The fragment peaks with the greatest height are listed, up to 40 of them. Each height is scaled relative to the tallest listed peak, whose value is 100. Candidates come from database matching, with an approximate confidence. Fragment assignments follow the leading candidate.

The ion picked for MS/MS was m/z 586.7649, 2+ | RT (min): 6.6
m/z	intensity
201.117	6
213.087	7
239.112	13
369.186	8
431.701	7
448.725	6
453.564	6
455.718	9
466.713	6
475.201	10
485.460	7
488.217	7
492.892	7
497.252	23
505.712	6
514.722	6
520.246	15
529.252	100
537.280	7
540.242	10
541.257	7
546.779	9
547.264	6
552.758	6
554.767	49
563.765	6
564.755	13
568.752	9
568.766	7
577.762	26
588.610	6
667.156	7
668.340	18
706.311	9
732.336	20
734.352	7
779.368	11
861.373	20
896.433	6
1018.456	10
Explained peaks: 213.087 b2, 239.112 y2-18, 475.201 y4, 497.252 y9-64^2+, 520.246 y9-18^2+, 529.252 y9^2+, 540.242 y5-64, 554.767 parent-64^2+, 577.762 parent-18^2+, 668.340 y6-64, 732.336 y6, 861.373 y7
Likeliest peptide: DPVEKEM[+15.9949]ATH (confidence 0.99)
Mods: oxidation on M7 | Molecular formula: C48H77N13O19S | Calculated monoisotopic mass: 1171.5179 Da | Error: -2.3 ppm | Bonds covered: 5 of 9 | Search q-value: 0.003 | Protein's organism: Cicer arietinum | Specificity: one end was not made by the enzyme

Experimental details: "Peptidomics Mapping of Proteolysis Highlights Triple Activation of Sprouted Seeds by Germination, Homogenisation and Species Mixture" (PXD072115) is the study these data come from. Endogenous peptides loaded on EvoTips; EvoSep One 30 samples-per-day method on a C18 Endurance column (15 cm), 44 min gradient; timsTOF Pro positive mode with TIMS and PASEF data-dependent acquisition, m/z 100-1700. Spectra from timsTOF Pro.